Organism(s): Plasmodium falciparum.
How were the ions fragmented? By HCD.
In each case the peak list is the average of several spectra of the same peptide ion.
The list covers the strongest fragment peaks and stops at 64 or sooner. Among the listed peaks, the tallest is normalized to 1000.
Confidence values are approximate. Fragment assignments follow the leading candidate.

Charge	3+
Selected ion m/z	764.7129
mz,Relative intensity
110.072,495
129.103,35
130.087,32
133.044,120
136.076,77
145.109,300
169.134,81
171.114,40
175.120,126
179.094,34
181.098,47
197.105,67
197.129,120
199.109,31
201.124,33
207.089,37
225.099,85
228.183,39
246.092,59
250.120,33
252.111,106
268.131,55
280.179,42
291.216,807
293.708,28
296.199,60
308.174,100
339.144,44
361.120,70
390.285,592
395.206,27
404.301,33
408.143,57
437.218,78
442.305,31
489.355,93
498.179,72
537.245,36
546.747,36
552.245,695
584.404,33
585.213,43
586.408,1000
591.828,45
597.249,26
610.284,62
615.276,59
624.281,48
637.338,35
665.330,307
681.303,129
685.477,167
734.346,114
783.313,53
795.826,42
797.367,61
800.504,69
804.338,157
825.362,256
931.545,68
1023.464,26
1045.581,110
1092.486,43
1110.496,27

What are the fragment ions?
110.072 [Imm-H]; 133.044 [Imm-C(cam)]; 136.076 [Imm-Y]; 145.109 [intact tag]; 169.134 [int. VP-CO]; 171.114 [int. PT-CO]; 181.098 [int. PT-H2O]; 197.105 [int. SH-CO]; 197.129 [int. VP]; 199.109 [int. PT]; 207.089 [int. SH-H2O]; 225.099 [int. SH]; 246.092 [int. NM]; 252.111 [int. HN]; 280.179 [a1]; 291.216 [y1]; 293.708 [y4^2]; 296.199 [int. VPV]; 308.174 [b1]; 339.144 [int. SHN]; 361.120 [int. NMD]; 390.285 [y2]; 437.218 [b2]; 489.355 [y3]; 498.179 [int. HNMD]; 537.245 [int. PTSHN]; 552.245 [b3]; 586.408 [y4]; 591.828 [y9^2]; 615.276 [b9-H2O^2]; 624.281 [b9^2]; 637.338 [a4]; 665.330 [b4]; 681.303 [b10^2]; 685.477 [y5]; 795.826 [b12-NH3^2]; 797.367 [a5]; 800.504 [y6]; 804.338 [b12^2]; 825.362 [b5]; 931.545 [y7]; 1023.464 [b7]; 1045.581 [y8]; 1092.486 [b8-H2O]; 1110.496 [b8]

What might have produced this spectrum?
  [+144.1021]-YEDIC[+57.0215]PTSHNMDVPVVK[+144.1021] | 99%

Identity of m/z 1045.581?
The ion y8 accounts for m/z 1045.581: the last 8 residues (NMDVPVVK), charge 1+.

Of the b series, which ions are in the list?
b1, b2, b3, b4, b5, b7, b8, b9, b10 and b12.

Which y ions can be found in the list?
y1, y2, y3, y4, y5, y6, y7, y8 and y9.